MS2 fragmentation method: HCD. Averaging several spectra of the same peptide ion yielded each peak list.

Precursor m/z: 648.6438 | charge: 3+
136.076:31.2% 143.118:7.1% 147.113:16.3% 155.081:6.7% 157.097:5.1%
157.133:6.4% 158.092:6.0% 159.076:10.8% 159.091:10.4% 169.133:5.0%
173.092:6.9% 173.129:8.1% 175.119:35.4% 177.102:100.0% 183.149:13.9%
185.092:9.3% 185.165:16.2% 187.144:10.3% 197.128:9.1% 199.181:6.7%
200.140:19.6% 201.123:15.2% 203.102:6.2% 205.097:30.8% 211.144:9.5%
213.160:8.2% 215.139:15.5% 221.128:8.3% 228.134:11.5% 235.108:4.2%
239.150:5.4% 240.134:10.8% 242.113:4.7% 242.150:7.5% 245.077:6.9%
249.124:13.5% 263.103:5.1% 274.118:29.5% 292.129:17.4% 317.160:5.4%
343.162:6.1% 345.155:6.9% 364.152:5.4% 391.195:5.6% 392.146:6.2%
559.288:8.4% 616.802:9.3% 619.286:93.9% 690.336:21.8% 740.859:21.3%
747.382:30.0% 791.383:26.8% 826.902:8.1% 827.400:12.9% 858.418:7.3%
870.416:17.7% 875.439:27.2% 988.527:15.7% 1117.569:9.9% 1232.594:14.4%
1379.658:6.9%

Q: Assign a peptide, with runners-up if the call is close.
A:
* GFSATTFDELQKPMSER (99%)

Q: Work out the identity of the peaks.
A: y1 +R = 175.119, y3 +SE = 391.195, y5 +PM = 619.286, y6 +K = 747.382, y7 +Q = 875.439, y8 +L = 988.527, y9 +E = 1117.569, y9^2 = 559.288, y10 +D = 1232.594, y10^2 = 616.802, y11 +F = 1379.658, y11^2 = 690.336, y12^2 +T = 740.859, y13^2 +T = 791.383, y14^2 +A = 826.902, y15^2 +S = 870.416, b2 +GF = 205.097, b3 +S = 292.129, y1-NH3 = 158.092, y7-NH3 = 858.418, b3-H2O = 274.118, b4-H2O = 345.155, a2 = 177.102, int(AT-H2O) = 155.081, int(SA) = 159.076, int(AT) = 173.092, int(TT-H2O) = 185.092, int(TT) = 203.102, int(TF-CO) = 221.128, int(FS) = 235.108, int(LQ) = 242.150, int(DE) = 245.077, int(TF) = 249.124, int(FD) = 263.103, int(TFD) = 364.152, int(FDE) = 392.146, y14^2 iso1 = 827.400

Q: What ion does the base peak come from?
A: For m/z 177.102, the assignment is a2: the first 2 residues (GF), charge 1+, minus CO.